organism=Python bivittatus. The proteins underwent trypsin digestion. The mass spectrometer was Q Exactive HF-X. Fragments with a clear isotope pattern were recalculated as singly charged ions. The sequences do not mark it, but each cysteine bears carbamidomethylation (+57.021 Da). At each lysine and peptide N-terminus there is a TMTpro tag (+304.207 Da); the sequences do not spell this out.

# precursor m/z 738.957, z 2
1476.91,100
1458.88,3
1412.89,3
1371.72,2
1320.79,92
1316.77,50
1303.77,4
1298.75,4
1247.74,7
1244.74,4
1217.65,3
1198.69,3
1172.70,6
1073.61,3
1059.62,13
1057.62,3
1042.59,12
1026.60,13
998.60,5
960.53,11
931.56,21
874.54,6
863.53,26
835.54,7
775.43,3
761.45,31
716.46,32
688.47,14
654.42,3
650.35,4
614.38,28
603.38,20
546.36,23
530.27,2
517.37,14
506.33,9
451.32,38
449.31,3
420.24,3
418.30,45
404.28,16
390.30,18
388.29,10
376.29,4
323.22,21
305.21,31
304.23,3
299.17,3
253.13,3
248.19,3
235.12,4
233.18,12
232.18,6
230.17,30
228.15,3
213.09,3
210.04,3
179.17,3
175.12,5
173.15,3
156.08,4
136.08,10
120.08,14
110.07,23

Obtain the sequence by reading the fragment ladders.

At charge 2+, a precursor m/z of 738.957 gives a neutral mass of 1475.899 Da.

From the C-terminus, the y series, with water plus one proton (19.018) as its origin:
y1 451.32: +432.30 = K(+304.21)
y2 614.38: +163.06 = Y
y3 761.45: +147.07 = F
y4 874.54: +113.09 = L/I
y5 931.56: +57.02 = G
y6 1059.62: +128.06 = Q
The gap from the last y ion to the whole peptide (MH+) is 417.29, which corresponds to L/I with the terminal +304.21

b series, reading in from the N-terminus, initial value a proton (1.007):
b1 418.30: +417.29 = L/I with the terminal +304.21
b2 546.36: +128.06 = Q
b3 603.38: +57.02 = G
b4 716.46: +113.08 = L/I
b5 863.53: +147.07 = F
b6 1026.60: +163.07 = Y
From the last b ion up to MH+ less water: 432.30 = K(+304.21)

The peptide assignment is LQGLFYK, for which the calculated mass is 1475.900 Da. The masses do not tell L from I, so that choice is not read from the ladders.

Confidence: 99%
Annotated peaks: {"451.32": "y1 +K", "614.38": "y2 +Y", "761.45": "y3 +F", "874.54": "y4 +L", "931.56": "y5 +G", "1059.62": "y6 +Q", "418.30": "b1 +L", "546.36": "b2 +Q", "603.38": "b3 +G", "716.46": "b4 +L", "863.53": "b5 +F", "1026.60": "b6 +Y", "1042.59": "y6-NH3", "390.30": "a1", "688.47": "a4", "835.54": "a5", "998.60": "a6", "1476.91": "parent", "299.17": "internal QGL", "120.08": "F immonium", "136.08": "Y immonium", "305.21": "tag ion"}